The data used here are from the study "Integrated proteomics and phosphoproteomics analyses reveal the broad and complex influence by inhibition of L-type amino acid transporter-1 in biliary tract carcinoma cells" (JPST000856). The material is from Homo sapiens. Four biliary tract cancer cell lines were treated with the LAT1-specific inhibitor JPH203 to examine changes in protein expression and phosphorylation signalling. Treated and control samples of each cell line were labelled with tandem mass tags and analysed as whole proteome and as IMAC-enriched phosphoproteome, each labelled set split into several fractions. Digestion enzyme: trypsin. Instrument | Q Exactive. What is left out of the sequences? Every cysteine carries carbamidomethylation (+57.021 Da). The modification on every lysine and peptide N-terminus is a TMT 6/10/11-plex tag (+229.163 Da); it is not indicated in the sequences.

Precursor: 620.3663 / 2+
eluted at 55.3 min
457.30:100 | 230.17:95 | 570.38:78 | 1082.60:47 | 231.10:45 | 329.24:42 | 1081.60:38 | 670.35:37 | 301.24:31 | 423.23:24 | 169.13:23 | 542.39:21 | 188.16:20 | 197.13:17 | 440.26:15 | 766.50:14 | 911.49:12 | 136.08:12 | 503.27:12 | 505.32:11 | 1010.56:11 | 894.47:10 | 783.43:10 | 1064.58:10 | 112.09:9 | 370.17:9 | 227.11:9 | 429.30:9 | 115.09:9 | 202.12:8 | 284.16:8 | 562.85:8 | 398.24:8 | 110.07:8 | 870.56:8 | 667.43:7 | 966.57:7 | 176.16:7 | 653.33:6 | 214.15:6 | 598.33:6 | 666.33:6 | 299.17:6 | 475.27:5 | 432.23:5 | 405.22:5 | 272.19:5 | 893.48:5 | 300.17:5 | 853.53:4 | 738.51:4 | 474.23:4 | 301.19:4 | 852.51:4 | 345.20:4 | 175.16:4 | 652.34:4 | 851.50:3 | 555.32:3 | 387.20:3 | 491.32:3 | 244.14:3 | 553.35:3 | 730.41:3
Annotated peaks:
ion	m/z
y2	231.10
y3	387.20
y4	474.23
y6	670.35
y7	783.43
y8	911.49
b1	329.24
b2	457.30
b3	570.38
b4	667.43
b5	766.50
b6	853.53
b7²⁺	505.32
y3-NH3	370.17
y6-H2O	652.34
y6-NH3	653.33
y8-H2O	893.48
y8-NH3	894.47
b3-NH3	553.35
a1	301.24
a2	429.30
a3	542.39
a5	738.51
int PV-CO	169.13
int PV	197.13
int SR	244.14
int PVS	284.16
int PVSR	440.26
R-NH3 immonium	112.09
cleaved tag	230.17
Ranking:
- VQIPVSRPD (0.99)
Modified residues: only the fixed ones | Monoisotopic mass: 1238.7186 Da | Precursor mass error: -0.4 ppm | Matched intensity: 67% | Backbone bonds with an ion: 7 of 8 | Taxon: Homo sapiens | Neutral mass: 1238.718 Da | Specificity: one end was not made by the enzyme